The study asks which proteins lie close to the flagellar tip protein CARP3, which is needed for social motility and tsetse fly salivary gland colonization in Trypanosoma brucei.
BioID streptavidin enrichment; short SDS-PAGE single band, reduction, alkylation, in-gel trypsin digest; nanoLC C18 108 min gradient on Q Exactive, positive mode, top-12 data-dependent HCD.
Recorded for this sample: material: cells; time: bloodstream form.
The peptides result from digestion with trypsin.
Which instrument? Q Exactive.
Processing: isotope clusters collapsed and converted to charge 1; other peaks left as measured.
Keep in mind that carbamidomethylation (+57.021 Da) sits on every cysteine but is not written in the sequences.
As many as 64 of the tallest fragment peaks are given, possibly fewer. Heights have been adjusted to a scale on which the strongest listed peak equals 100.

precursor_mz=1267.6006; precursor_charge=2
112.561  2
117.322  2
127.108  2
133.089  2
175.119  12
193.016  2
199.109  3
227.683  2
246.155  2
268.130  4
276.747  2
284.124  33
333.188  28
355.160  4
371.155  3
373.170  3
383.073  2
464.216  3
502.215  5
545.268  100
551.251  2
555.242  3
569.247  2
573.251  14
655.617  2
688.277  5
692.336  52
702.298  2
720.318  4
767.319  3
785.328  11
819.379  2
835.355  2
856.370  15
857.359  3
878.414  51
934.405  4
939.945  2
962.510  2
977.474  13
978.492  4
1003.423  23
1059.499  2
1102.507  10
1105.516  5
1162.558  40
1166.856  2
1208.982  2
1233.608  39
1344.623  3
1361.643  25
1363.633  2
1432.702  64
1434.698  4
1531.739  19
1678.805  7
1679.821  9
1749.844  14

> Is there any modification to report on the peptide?
No modification to report.

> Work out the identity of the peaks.
  175.119 y1
  199.109 int. PT
  246.155 y2
  284.124 b3
  333.188 y3
  371.155 int. PDSA
  373.170 int. PTSS
  464.216 b5-18
  502.215 int. PTSSE
  545.268 y5
  551.251 b6-18
  569.247 b6
  573.251 int. PTSSEA
  692.336 y6
  767.319 b8-18
  785.328 b8
  856.370 b9
  878.414 y7
  939.945 y17^2
  977.474 y8
  1003.423 b10
  1102.507 b11
  1162.558 y10
  1233.608 y11
  1344.623 y12-17
  1361.643 y12
  1432.702 y13
  1531.739 y14
  1678.805 y15
  1679.821 y15+i
  1749.844 y16

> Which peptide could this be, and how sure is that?
* PADPTSSEAFVAQAGQVWFPDSAR | 99%

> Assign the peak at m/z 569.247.
For m/z 569.247, the assignment is b6: the first 6 residues (PADPTS), charge 1+.

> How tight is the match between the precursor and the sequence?
m/z (calc) = 1267.6010; error = -0.3 ppm.

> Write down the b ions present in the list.
b3, b6, b8, b9, b10 and b11.